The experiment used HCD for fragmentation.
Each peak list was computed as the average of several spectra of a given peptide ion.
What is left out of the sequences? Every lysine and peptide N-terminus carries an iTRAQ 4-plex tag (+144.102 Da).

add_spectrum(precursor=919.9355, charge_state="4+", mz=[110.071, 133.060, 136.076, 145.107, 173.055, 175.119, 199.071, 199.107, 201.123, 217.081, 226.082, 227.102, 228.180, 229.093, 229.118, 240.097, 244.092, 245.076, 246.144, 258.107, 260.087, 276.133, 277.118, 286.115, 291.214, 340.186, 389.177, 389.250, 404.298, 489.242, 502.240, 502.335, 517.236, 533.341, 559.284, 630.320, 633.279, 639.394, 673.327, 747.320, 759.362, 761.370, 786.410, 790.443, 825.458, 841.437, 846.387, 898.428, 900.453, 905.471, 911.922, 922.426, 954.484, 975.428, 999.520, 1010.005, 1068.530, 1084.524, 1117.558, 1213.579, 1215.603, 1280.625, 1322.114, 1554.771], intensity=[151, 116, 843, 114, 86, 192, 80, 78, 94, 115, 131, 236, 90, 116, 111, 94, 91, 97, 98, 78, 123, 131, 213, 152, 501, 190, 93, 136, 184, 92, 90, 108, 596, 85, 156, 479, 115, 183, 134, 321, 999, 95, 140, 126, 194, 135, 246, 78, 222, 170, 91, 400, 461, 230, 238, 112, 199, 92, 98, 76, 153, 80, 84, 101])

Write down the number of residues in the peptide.
It contains 28 residues.

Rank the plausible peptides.
1. DEQIEYISESGDMQPEKEYYEGEHITIR | 99%

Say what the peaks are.
Imm-H = 110.071, Imm-Y = 136.076, whole tag = 145.107, internal GD = 173.055, y1 = 175.119, internal SE-H2O = 199.071, internal PE-CO = 199.107, internal IS = 201.123, internal SE = 217.081, internal PE = 227.102, internal EQ-H2O = 240.097, internal EQ = 258.107, internal SGD = 260.087, b2 = 389.177, y3 = 389.250, a3 = 489.242, y4 = 502.335, b3 = 517.236, y9^2+ = 559.284, b4 = 630.320, y5 = 639.394, b5 = 759.362, y17^3+ = 761.370, y7 = 825.458, y12^2+ = 841.437, b6 = 922.426, y15-NH3^2+ = 1010.005, y9 = 1117.558, y19^2+ = 1213.579, y10 = 1280.625

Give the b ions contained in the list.
b2, b3, b4, b5 and b6.